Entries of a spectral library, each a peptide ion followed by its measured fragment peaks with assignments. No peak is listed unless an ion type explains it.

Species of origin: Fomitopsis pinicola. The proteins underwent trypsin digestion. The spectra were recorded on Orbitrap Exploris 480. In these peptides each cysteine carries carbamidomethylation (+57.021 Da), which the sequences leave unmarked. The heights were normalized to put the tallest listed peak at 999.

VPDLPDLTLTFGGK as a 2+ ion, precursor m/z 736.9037
• mz 1373.72 intens 46 y13
• mz 1276.67 intens 125 y12
• mz 1161.65 intens 83 y11
• mz 1048.57 intens 999 y10
• mz 1030.55 intens 47 y10-H2O
• mz 951.52 intens 94 y9
• mz 836.48 intens 102 y8
• mz 723.40 intens 91 y7
• mz 687.37 intens 72 y13++
• mz 641.35 intens 16 int. PDLTLT
• mz 622.36 intens 79 y6
• mz 605.33 intens 21 y6-NH3
• mz 581.83 intens 37 y11++ M+1
• mz 581.33 intens 30 y11++
• mz 540.30 intens 22 int. PDLTL
• mz 538.25 intens 22 int. PDLPD
• mz 524.79 intens 97 y10++
• mz 522.29 intens 31 b5
• mz 509.27 intens 155 y5
• mz 492.25 intens 14 y5-NH3
• mz 427.22 intens 40 int. PDLT
• mz 425.24 intens 98 b4
• mz 408.22 intens 105 y4
• mz 397.24 intens 197 a4
• mz 326.17 intens 410 int. PDL
• mz 312.16 intens 401 b3
• mz 294.14 intens 20 b3-H2O
• mz 261.16 intens 78 y3
• mz 213.09 intens 816 int. PD
• mz 204.13 intens 33 y2
• mz 197.13 intens 83 b2
• mz 185.09 intens 66 int. PD-CO
• mz 169.13 intens 100 a2
• mz 147.11 intens 29 y1
• mz 129.10 intens 52 y1-H2O
• mz 120.08 intens 47 F immonium
Probability correct: 99%